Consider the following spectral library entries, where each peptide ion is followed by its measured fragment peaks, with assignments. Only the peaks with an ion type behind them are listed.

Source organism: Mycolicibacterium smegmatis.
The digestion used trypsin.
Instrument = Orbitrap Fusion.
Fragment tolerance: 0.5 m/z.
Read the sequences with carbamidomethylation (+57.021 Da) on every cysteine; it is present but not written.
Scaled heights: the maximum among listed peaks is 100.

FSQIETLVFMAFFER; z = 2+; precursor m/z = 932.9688
175.0 75 <y1>
207.1 28 <a2>
345.2 42 <b3-H2O>
458.2 52 <b4-H2O>
669.3 31 <y5>
688.3 31 <b6-H2O>
947.5 100 <y7>
948.6 26 <y7 isotope>
1046.5 96 <y8>
1159.6 41 <y9>
1260.6 100 <y10>
1389.6 49 <y11>
Assignment confidence: 99%

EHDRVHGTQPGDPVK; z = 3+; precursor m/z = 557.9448
129.1 41 <y1-H2O>
130.1 45 <y1-NH3>
147.1 61 <y1>
228.1 4 <y2-H2O>
246.2 17 <y2>
249.1 20 <b2-H2O>
267.1 17 <b2>
343.2 100 <y3>
387.8 17 <b6²⁺>
407.3 13 <b7-H2O²⁺>
444.0 24 <b12³⁺>
521.9 70 <b9-H2O²⁺>
531.0 61 <b9²⁺>
612.3 44 <y6>
613.4 16 <y6 isotope>
637.2 13 <b5>
656.5 56 <b12-H2O²⁺>
665.5 76 <b12²⁺>
703.4 29 <y13²⁺>
756.3 10 <b6-H2O>
774.3 21 <b6>
831.5 6 <b7>
841.4 3 <y8>
880.4 4 <y9-H2O>
898.4 8 <y9>
914.4 12 <b8-H2O>
932.5 8 <b8>
1042.5 5 <b9-H2O>
1060.6 15 <b9>
1061.5 7 <b9 isotope>
1329.7 4 <b12>
Assignment confidence: 99%